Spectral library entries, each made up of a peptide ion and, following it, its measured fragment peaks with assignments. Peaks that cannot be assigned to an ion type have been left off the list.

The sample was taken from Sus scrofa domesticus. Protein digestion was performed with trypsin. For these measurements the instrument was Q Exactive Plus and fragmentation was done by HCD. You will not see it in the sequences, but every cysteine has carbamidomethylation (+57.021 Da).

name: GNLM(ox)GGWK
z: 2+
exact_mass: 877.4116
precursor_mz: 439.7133
peak_list:
- [129.1023, 61, "y_1-H2O"]
- [130.0863, 27, "y_1-NH3"]
- [147.1127, 48, "y_1"]
- [155.0450, 28, "b_2-NH3"]
- [159.0914, 20, "imm(W)"]
- [172.0716, 74, "b_2"]
- [262.0850, 8, "internal-M(ox)GG"]
- [268.1284, 18, "b_3-NH3"]
- [285.1548, 16, "b_3"]
- [333.1924, 15, "y_2"]
- [354.1803, 17, "y_6^2"]
- [390.2133, 10, "y_3"]
- [447.2345, 100, "y_4"]
- [530.2715, 40, "y_5-CH4SO"]
- [594.2698, 55, "y_5"]
- [643.3551, 31, "y_6-CH4SO"]
- [707.3533, 31, "y_6"]
Match probability: 99%

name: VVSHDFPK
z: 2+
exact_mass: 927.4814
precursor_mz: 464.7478
peak_list:
- [110.0712, 6, "imm(H)"]
- [129.1020, 13, "y_1-H2O"]
- [130.0859, 5, "y_1-NH3"]
- [147.1124, 10, "y_1"]
- [171.1486, 100, "a_2"]
- [187.1071, 3, "internal-VS"]
- [199.1434, 24, "b_2"]
- [225.0974, 14, "internal-SH"]
- [226.1541, 6, "y_2-H2O"]
- [244.1648, 21, "y_2"]
- [253.0923, 5, "internal-HD"]
- [322.1135, 4, "internal-SHD-H2O"]
- [322.1625, 15, "y_5^2"]
- [340.1239, 29, "internal-SHD"]
- [356.6731, 3, "y_6-H2O^2"]
- [365.6786, 32, "y_6^2"]
- [391.2326, 19, "y_3"]
- [400.1602, 6, "internal-HDF"]
- [415.2122, 17, "y_7^2"]
- [439.1925, 4, "internal-VSHD"]
- [487.1919, 34, "internal-SHDF"]
- [506.2595, 16, "y_4"]
- [538.2608, 8, "b_5"]
- [643.3180, 12, "y_5"]
- [657.3343, 3, "a_6"]
- [685.3285, 7, "b_6"]
- [712.3394, 4, "y_6-H2O"]
- [730.3492, 89, "y_6"]
- [811.4076, 2, "y_7-H2O"]
- [829.4168, 18, "y_7"]
Match probability: 99%

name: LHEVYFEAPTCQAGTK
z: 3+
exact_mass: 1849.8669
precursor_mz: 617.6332
peak_list:
- [102.0553, 29, "imm(E)"]
- [110.0716, 10, "imm(H)"]
- [120.0810, 63, "imm(F)"]
- [129.1022, 8, "y_1-H2O"]
- [136.0757, 18, "imm(Y)"]
- [147.1128, 10, "y_1"]
- [159.0766, 6, "internal-GT"]
- [171.1125, 13, "internal-PT-CO"]
- [199.1077, 7, "internal-PT"]
- [251.1499, 20, "b_2"]
- [267.1084, 6, "internal-HE"]
- [277.1173, 11, "internal-FE"]
- [305.1810, 12, "y_3"]
- [376.2194, 13, "y_4"]
- [380.1931, 25, "b_3"]
- [431.7078, 62, "y_8^2"]
- [467.2244, 10, "y_9^2"]
- [479.2600, 24, "b_4"]
- [487.1949, 6, "internal-PTCQ"]
- [504.2760, 8, "y_5"]
- [558.2343, 7, "internal-PTCQA"]
- [614.3306, 10, "a_5"]
- [642.3244, 40, "b_5"]
- [664.3078, 30, "y_6"]
- [747.3406, 6, "y_7-H2O"]
- [765.3541, 39, "y_7"]
- [789.3914, 37, "b_6"]
- [844.3959, 20, "y_8-H2O"]
- [862.4075, 100, "y_8"]
- [918.4344, 37, "b_7"]
- [933.4440, 12, "y_9"]
- [989.4705, 10, "b_8"]
Match probability: 90%